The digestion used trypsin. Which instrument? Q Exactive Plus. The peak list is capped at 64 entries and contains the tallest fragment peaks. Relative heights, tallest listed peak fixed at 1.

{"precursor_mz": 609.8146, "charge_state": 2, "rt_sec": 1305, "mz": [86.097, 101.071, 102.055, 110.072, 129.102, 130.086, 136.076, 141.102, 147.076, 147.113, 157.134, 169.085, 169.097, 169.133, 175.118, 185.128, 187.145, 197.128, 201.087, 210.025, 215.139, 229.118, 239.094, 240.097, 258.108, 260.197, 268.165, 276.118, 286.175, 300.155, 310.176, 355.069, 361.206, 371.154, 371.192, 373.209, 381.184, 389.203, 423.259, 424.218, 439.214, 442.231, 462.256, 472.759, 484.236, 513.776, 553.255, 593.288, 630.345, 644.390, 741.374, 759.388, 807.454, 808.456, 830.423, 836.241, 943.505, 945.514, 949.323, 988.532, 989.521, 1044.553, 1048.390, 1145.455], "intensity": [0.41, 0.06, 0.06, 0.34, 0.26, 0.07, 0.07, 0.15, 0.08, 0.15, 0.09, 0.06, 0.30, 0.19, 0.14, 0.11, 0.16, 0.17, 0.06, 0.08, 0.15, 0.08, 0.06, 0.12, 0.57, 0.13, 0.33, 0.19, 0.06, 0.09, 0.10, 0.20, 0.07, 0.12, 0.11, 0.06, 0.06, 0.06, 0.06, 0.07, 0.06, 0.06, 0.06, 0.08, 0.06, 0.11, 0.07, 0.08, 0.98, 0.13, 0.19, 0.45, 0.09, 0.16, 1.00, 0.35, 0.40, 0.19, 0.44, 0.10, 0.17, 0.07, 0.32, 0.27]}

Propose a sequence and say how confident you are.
{"SSTLAEPASDIK": "almost certain"}

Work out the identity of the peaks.
mz,ion
147.113,y1
260.197,y2
462.256,y4
630.345,y6
759.388,y7
830.423,y8
943.505,y9
1044.553,y10
276.118,b3
389.203,b4
129.102,y1-H2O
130.086,y1-NH3
741.374,y7-H2O
513.776,y10-H2O^2
258.108,b3-H2O
371.192,b4-H2O
442.231,b5-H2O
147.076,a2
361.206,a4
141.102,internal PA-CO
157.134,internal LA-CO
169.097,internal PA
185.128,internal LA
187.145,internal TL-CO
197.128,internal TL-H2O
201.087,internal AE
215.139,internal TL
229.118,internal DI
268.165,internal TLA-H2O
286.175,internal TLA
371.154,internal PASD
373.209,internal STLA
484.236,internal PASDI
86.097,L/I immonium
102.055,E immonium